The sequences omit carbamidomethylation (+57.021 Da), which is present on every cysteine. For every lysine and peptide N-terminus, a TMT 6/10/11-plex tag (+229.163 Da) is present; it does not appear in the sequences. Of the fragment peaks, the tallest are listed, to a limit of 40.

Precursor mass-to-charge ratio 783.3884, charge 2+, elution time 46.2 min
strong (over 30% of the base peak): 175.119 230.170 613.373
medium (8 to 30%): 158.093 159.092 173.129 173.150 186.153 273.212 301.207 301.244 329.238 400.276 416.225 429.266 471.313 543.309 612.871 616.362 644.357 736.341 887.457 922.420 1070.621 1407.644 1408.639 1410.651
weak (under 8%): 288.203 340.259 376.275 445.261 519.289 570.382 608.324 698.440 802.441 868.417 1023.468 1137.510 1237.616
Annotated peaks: y1 +R 175.119, y2 +L 288.203, y5 +GSS 519.289, y7 +GC 736.341, y8 +W 922.420, y9 +T 1023.468, y10 +N 1137.510, b1 +A 301.207, b2 +Q 429.266, b3 +N 543.309, b4 +T 644.357, b6 +WG 887.457, y1-NH3 158.093, a1 273.212, a4 616.362, immonium W 159.092, cleaved tag 230.170
Peptide: AQNTWGCGSSLR
Estimated confidence: confident, 99%
Chemical formula: C62[13C]4H105N20[15N]O21S
Mass error: +0.2 ppm
Backbone bonds with an ion: 9 of 11
Source protein: Prelamin-A/C (Lmna, P48678)
Location: 516-527
Taxon: Mus musculus
Measured neutral mass: 1564.762 Da
Order not shown by the fragments: G8-S10
Likely interfering peptide: VAAVQPPEEGPSR [z=2] - b2 400.276, y4 416.225, b3 471.313, b4 570.382, b5 698.440, y8 868.417, y12 1237.616

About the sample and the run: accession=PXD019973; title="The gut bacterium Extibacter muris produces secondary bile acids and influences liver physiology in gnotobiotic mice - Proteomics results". The sample originates from Mus musculus. The proteins had been digested by trypsin. The spectra were recorded on Q Exactive HF.